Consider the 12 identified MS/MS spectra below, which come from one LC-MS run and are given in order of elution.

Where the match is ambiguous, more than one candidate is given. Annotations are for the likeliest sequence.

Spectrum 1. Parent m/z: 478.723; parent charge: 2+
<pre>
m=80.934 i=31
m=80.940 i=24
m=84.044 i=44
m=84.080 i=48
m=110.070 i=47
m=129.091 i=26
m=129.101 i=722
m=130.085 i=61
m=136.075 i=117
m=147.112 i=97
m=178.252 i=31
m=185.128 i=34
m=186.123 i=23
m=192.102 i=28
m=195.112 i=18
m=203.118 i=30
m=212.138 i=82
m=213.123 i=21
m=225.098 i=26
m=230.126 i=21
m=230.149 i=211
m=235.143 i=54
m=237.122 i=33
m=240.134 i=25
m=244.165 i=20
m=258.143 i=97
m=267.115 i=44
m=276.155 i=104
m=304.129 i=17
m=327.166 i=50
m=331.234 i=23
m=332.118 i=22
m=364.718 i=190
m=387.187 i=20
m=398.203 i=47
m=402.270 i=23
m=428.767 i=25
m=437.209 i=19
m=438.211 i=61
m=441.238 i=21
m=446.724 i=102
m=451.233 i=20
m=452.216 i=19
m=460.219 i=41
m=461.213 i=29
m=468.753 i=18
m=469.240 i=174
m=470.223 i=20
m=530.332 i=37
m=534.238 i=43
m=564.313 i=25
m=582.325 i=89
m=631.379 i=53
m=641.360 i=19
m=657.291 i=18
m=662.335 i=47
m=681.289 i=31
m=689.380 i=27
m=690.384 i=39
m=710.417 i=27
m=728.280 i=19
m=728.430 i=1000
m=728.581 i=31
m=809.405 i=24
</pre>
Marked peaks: immonium E-H2O 84.044, immonium K-NH3 84.080, y1-H2O+ 129.101, y1-NH3+ 130.085, y1+ 147.112, y2-H2O+ 258.143, a2+ 267.115, y2+ 276.155, y3-H2O+ 387.187, p-CH4SO++ 446.724, y4+ 534.238, y5+ 662.335, b5+ 681.289, y6+ 809.405
Proposed sequence: M(ox)FKEEEK, probability 90%
Calculated monoisotopic mass: 955.4321 Da
Bonds covered: 5 of 6
Order not shown by the fragments: none

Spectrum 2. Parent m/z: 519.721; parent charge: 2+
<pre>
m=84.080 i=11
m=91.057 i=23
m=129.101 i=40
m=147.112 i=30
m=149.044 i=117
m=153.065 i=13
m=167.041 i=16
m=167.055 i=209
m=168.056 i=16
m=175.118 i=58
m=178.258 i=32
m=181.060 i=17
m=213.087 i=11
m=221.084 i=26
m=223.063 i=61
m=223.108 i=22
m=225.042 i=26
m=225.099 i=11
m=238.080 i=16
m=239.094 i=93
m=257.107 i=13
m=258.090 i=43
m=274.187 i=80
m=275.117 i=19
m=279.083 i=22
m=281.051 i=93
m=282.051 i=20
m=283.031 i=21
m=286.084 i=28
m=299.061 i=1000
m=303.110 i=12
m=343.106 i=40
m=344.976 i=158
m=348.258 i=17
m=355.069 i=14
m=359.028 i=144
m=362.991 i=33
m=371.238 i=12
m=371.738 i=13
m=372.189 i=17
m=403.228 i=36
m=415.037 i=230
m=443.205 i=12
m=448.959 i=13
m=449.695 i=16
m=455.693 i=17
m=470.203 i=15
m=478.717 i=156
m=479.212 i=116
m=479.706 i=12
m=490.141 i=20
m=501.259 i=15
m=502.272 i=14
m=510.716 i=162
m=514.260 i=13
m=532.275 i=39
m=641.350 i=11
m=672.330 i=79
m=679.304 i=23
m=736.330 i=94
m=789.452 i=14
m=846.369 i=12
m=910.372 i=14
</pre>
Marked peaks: y1+ 175.118, y2+ 274.187, a2+ 275.117, b2-NH3+ 286.084, b2+ 303.110, b3-NH3+ 343.106, y3+ 403.228, y7++ 455.693, b4-NH3+ 490.141, p-H2O++ 510.716, y4-H2O+ 514.260, y4+ 532.275, y6-CH4SO+ 672.330, y5+ 679.304, y6+ 736.330, y7-CH4SO+ 846.369, y7+ 910.372
Proposed sequence: QC[+71.0371]GM[+15.9949]EEVR, probability 90%

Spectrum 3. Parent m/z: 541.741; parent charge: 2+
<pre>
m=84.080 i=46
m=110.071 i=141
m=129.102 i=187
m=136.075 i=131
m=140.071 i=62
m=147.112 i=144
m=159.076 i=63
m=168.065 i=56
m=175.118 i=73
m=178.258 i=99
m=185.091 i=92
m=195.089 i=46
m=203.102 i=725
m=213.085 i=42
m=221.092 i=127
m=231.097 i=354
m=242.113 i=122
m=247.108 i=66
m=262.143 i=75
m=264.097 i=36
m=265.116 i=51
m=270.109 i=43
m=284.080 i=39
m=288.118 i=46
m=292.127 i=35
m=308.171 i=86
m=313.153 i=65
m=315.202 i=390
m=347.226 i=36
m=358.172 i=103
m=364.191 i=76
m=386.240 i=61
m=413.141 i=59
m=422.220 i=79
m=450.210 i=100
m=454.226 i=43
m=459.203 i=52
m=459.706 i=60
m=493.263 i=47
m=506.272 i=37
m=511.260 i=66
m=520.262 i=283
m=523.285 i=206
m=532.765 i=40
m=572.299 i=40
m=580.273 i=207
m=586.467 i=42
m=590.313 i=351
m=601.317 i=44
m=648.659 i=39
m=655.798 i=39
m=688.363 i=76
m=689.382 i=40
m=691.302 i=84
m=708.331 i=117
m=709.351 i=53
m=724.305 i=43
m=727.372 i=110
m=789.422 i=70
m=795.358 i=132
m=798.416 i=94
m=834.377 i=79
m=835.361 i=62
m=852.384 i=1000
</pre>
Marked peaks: immonium K-NH3 84.080, y1-H2O+ 129.102, y1+ 147.112, a2+ 203.102, b2-H2O+ 213.085, b2+ 231.097, y2+ 262.143, b3-H2O+ 270.109, b3+ 288.118, y5+ 580.273, y6-NH3+ 691.302, y6+ 708.331, y7+ 795.358, y8-H2O+ 834.377, y8-NH3+ 835.361, y8+ 852.384
Proposed sequence: TEGSQGNFDK, probability 99%
Calculated monoisotopic mass: 1081.4676 Da
Bonds covered: 6 of 9
Order not shown by the fragments: T1-E2, G6-F8

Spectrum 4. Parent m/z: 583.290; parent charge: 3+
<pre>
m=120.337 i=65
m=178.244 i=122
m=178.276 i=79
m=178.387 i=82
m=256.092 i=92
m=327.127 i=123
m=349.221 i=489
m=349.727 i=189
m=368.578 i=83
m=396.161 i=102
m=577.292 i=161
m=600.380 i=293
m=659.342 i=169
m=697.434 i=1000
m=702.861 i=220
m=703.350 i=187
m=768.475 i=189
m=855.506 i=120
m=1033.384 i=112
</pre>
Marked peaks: b3-NH3+ 256.092, b4-NH3+ 327.127, y6++ 349.221, p-H2O+++ 577.292, y5+ 600.380, y14++ 659.342, y6+ 697.434, y15++ 702.861, y7+ 768.475, y8+ 855.506
Proposed sequence: QGSASSGSSGSSAPPSIKR, probability 90%
Calculated monoisotopic mass: 1746.8497 Da
Bonds covered: 6 of 18
Order not shown by the fragments: Q1-A4, S6-S11, P15-R19

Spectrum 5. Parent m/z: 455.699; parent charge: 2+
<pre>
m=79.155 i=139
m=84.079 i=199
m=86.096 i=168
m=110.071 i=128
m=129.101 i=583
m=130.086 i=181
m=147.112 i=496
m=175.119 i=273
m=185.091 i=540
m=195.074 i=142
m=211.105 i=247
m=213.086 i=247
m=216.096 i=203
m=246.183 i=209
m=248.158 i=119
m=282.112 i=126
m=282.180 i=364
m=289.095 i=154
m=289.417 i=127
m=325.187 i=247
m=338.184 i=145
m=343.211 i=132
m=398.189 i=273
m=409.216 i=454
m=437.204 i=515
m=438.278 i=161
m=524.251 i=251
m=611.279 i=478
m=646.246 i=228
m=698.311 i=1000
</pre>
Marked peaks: y1+ 175.119, a2+ 185.091, b2-H2O+ 195.074, b2+ 213.086, b3-H2O+ 282.112, y2+ 338.184, y7++ 398.189, y3+ 409.216, y4+ 524.251, y5+ 611.279, y6+ 698.311
Proposed sequence: DPSSDAYR, probability 99%
Calculated monoisotopic mass: 909.3828 Da
Bonds covered: 7 of 7
Order not shown by the fragments: none

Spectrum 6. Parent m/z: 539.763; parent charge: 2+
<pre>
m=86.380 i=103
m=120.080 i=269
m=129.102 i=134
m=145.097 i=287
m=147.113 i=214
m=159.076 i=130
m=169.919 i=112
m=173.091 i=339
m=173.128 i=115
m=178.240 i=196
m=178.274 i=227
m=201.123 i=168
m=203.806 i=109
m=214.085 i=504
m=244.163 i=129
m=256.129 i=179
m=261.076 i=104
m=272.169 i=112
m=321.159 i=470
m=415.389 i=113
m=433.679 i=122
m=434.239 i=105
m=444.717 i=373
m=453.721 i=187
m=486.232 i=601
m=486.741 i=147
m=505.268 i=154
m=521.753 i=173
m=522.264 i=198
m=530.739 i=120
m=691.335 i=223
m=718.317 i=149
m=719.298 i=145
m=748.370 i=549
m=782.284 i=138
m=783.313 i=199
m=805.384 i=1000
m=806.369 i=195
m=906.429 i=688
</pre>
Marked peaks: y1-H2O+ 129.102, a2+ 145.097, y1+ 147.113, TG internal 159.076, b2+ 173.091, b3-H2O+ 256.129, y2+ 321.159, y3+ 434.239, y9-H2O++ 444.717, y9++ 453.721, y6+ 691.335, y7+ 748.370, y8+ 805.384, y9+ 906.429
Proposed sequence: ATTGGGEALC[+71.0371]K, probability 90%

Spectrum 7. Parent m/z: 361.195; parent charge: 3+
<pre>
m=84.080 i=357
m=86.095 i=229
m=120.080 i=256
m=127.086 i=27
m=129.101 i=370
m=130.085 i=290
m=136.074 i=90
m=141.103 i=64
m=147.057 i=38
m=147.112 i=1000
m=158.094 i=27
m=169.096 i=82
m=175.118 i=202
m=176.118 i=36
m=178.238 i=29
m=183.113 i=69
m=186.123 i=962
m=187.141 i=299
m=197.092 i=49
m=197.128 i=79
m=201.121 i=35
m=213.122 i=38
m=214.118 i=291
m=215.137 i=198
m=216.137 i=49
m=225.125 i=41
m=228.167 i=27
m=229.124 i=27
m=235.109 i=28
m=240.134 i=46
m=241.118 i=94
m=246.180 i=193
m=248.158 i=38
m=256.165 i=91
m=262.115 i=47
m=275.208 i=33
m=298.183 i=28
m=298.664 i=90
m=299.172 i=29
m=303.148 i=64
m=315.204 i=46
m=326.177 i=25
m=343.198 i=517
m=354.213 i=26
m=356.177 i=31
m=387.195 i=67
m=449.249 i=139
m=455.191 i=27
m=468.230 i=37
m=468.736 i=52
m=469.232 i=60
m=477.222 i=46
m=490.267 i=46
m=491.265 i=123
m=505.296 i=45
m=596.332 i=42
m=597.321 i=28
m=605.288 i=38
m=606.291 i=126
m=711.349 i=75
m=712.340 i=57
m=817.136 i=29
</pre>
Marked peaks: immonium K-NH3 84.080, immonium L/I 86.095, immonium F 120.080, y1-H2O+ 129.101, y1-NH3+ 130.085, y1+ 147.112, b2-H2O+ 240.134, b2-NH3+ 241.118, y2+ 275.208, y4++ 298.664, y5++ 356.177, y3+ 449.249, b7++ 468.230, y7-NH3++ 468.736, b4-NH3+ 469.232, y4+ 596.332, y5+ 711.349
Proposed sequence: KEIDFC[+71.0371]KK, probability 90%

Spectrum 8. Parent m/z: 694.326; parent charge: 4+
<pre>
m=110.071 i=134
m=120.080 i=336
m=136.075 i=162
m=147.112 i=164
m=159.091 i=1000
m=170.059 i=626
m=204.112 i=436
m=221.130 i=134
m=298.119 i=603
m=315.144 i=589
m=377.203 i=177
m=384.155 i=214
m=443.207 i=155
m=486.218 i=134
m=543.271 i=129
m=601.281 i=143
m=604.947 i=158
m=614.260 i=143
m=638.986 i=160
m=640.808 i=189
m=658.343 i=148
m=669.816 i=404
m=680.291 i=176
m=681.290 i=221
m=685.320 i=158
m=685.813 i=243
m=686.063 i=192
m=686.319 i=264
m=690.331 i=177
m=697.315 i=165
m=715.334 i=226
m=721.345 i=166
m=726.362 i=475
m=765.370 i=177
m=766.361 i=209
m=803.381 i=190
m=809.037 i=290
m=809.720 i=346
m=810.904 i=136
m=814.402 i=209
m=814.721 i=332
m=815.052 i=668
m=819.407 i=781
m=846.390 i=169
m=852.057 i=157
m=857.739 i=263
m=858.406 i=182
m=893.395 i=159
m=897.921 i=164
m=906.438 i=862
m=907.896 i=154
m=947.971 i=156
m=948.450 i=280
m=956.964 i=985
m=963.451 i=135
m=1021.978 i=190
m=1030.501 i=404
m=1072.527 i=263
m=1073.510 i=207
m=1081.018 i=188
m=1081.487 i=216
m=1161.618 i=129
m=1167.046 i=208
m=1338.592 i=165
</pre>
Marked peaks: immonium H 110.071, immonium F 120.080, y1+ 147.112, immonium W 159.091, b2-NH3+ 298.119, b2+ 315.144, y3+ 377.203, b3+ 443.207, y10++ 601.281, b5+ 614.260, y11++ 669.816, b6-H2O+ 697.315, y12++ 726.362, y6+ 765.370, y14-NH3++ 810.904, y14++ 819.407, y15-NH3++ 897.921, y15++ 906.438, y16-H2O++ 947.971, y16-NH3++ 948.450, y16++ 956.964, b8+ 963.451, y17-NH3++ 1021.978, y17++ 1030.501, y9+ 1072.527, y18++ 1081.018
Proposed sequence: WQQGNTFTC[+71.0371]SVLHEGLHNHHTEK, probability 90%

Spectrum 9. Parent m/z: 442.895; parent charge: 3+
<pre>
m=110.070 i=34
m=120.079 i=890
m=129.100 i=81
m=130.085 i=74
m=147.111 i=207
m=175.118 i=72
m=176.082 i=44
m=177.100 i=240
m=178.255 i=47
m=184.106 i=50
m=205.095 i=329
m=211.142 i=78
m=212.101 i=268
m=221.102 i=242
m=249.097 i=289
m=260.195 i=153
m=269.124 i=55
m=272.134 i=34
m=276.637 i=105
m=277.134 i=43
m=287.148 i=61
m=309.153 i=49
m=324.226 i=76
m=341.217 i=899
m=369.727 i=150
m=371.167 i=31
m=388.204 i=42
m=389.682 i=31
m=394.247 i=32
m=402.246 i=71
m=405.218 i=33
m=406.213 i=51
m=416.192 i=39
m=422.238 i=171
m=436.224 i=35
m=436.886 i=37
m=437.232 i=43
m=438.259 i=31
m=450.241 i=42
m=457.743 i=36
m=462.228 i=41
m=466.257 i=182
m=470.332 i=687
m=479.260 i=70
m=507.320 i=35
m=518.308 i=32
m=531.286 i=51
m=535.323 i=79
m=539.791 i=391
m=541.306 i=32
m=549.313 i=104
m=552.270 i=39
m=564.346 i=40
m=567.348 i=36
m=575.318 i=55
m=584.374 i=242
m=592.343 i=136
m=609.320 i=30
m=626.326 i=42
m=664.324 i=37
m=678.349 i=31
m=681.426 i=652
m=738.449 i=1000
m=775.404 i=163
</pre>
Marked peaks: immonium H 110.070, immonium F 120.079, y1+ 175.118, a2+ 221.102, b2+ 249.097, y2-NH3+ 272.134, b4++ 276.637, y6++ 388.204, b6++ 389.682, y3+ 402.246, p-H2O+++ 436.886, y7-NH3++ 457.743, y7++ 466.257, y8-NH3++ 531.286, y8++ 539.791, y4+ 549.313, b4+ 552.270, y5+ 678.349, y6+ 775.404
Proposed sequence: (pyro)-QHFRPEFLNR, probability 99%
Calculated monoisotopic mass: 1325.6629 Da
Bonds covered: 7 of 9
Order not shown by the fragments: Q1-H2, L8-N9

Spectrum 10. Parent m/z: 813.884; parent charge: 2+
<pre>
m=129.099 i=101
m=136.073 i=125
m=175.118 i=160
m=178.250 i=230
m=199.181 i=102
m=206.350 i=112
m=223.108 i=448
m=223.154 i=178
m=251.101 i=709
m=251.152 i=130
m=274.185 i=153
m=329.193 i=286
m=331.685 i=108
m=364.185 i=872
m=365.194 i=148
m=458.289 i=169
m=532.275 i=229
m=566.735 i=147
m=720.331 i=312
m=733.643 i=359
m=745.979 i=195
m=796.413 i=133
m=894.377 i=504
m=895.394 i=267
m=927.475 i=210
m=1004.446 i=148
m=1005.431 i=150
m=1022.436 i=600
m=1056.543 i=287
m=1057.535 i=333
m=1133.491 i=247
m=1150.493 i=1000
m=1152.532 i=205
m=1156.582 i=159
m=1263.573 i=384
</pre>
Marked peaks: y1+ 175.118, a2+ 223.108, b2+ 251.101, y2+ 274.185, b3+ 364.185, y4+ 532.275, y6+ 720.331, y7+ 894.377, y8+ 1022.436, y9+ 1150.493, y10+ 1263.573
Proposed sequence: SYLIQQC[+71.0371]GMEEVR, probability 90%

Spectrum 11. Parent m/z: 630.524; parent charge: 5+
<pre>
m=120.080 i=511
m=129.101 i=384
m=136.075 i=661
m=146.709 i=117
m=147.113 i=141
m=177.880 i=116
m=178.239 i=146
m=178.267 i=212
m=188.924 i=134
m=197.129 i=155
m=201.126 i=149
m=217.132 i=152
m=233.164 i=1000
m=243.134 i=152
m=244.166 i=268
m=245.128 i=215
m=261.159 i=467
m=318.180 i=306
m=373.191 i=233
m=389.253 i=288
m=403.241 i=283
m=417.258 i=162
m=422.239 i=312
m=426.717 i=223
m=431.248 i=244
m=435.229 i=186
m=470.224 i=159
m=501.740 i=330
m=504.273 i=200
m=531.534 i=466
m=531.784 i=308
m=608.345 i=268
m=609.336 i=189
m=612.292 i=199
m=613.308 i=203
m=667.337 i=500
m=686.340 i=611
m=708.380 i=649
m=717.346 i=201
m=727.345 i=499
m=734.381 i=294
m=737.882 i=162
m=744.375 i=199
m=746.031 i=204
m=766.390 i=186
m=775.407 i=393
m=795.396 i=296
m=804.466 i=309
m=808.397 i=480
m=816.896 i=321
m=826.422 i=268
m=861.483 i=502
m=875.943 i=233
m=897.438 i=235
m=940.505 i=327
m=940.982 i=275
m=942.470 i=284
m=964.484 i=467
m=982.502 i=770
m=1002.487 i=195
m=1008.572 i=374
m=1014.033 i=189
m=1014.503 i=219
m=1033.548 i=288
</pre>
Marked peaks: immonium F 120.080, y1-H2O+ 129.101, immonium Y 136.075, y1+ 147.113, y2+ 244.166, IFG internal 318.180, y8++ 431.248, y5+ 608.345, y18+++ 708.380, b6-NH3+ 717.346, b6+ 734.381, y13++ 737.882, y7+ 804.466, y8+ 861.483, b7+ 897.438, y9+ 1008.572
Proposed sequence: LKYQNSYEPFQYLHTDIFGPVHNLPK, probability 90%
Calculated monoisotopic mass: 3147.5818 Da
Bonds covered: 10 of 25
Order not shown by the fragments: L1-S6, P9-L13, H14-I17, P20-V21, H22-L24

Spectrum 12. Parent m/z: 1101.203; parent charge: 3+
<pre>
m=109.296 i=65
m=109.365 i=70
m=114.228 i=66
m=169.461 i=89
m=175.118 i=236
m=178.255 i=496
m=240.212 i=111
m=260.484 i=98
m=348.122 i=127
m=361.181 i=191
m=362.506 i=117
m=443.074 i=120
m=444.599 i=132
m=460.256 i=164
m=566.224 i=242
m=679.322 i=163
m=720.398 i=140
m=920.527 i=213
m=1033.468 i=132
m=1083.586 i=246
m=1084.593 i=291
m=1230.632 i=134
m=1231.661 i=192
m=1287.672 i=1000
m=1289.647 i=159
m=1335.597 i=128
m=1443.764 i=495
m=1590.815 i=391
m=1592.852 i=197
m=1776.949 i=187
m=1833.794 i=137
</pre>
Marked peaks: y1+ 175.118, M(ox)EA internal 348.122, y3+ 361.181, y4+ 460.256, b5+ 566.224, b6+ 679.322, y6+ 720.398, y8+ 920.527, y9+ 1083.586, y9+ 13C 1084.593, y10+ 1230.632, y11+ 1287.672, y13+ 1443.764, y14+ 1590.815
Proposed sequence: AFM(ox)EALSAGADVSM(ox)IGQFGVGFYSLFLVADR, probability 90%
Calculated monoisotopic mass: 3300.5835 Da
Bonds covered: 12 of 30
Order not shown by the fragments: A1-A5, S7-Q17, G19-V20, S24-L25, F26-L27, A29-D30

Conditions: Conditions of this sample: organism: Saccharomyces cerevisiae. The proteins had been digested by trypsin. Ion dissociation was performed by HCD.